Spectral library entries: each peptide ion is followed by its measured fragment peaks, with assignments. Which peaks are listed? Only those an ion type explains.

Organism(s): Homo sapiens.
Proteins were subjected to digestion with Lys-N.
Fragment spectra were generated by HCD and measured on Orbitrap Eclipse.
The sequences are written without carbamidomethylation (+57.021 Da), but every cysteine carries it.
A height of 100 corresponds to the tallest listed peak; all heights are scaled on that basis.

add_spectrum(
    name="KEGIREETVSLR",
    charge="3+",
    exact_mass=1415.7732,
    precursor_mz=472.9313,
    peaks=[(175.1183,9,"y1"),(240.1319,2,"b2-H2O"),(375.2333,6,"y3"),(417.2182,3,"y7++"),(467.2549,26,"precursor-NH3+++"),(575.3492,4,"y5"),(580.3232,51,"y10++"),(635.8372,10,"y11-H2O++"),(644.8435,100,"y11++"),(972.5071,3,"y8-NH3")]
)
Certainty: 0.99